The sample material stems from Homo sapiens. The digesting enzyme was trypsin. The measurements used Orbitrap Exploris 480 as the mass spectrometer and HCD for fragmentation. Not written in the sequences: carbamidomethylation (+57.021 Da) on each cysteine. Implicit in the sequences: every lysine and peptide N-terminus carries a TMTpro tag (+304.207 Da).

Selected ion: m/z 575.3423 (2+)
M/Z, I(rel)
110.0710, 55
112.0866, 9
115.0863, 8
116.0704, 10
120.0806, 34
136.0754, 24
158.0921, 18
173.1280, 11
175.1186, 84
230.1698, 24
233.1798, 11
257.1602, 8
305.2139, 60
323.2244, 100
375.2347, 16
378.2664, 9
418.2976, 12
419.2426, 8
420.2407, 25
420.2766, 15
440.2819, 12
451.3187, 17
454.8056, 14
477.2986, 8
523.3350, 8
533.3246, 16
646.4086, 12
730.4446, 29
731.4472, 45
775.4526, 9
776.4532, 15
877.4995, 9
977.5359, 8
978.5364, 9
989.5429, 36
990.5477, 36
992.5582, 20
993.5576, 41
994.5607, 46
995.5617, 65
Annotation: 175.12 [y1], 305.21 [whole tag], 730.44 [y6], 420.24 [b1], 158.09 [y1-NH3], 533.32 [b2], 375.23 [y3], 646.41 [b3], 775.45 [b4], 112.09 [imm R-NH3], 257.16 [y2-NH3]
Peptide matches:
#1 DLLETVR - very likely, 95%
Modifications: only the fixed ones | Molecular formula: C44[13C]7H89N11[15N]2O16 | Backbone bonds with an ion: 5 of 6 | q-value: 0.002 | Protein match: Utrophin (UTRN, P46939) | Residues: 651-657